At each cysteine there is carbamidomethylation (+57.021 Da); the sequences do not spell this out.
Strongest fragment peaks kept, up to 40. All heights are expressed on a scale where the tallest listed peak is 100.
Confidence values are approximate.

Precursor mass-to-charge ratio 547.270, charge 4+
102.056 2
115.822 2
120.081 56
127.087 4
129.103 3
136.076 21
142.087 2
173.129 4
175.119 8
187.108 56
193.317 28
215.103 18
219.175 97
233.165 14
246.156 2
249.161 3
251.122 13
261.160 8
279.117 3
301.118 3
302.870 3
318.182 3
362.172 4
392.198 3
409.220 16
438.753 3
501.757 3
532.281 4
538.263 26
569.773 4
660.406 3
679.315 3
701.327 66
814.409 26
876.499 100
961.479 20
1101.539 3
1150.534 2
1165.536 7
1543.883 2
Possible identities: {"YAEAKDVFLGMFLYEYAR": 0.90}
Elemental formula: C104H148N22O28S
Calculated monoisotopic mass: 2185.0554 Da
Share of listed intensity explained: 39%
Source protein: Albumin (ALB, P02768)
Residues: 343-360
Organism: Homo sapiens
Observed mass: 2185.051 Da
Order taken from the database: Y1-M11
Peaks accounted for: 175.119 y1 | 246.156 y2 | 409.220 y3 | 538.263 y4 | 701.327 y5 | 814.409 y6 | 961.479 y7 | 392.198 y3-NH3 | 318.182 int(FLG) | 362.172 int(DVF) | 102.056 imm. E | 120.081 imm. F | 136.076 imm. Y

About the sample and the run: The origin of the sample is Homo sapiens. For these spectra the fragmentation method was HCD.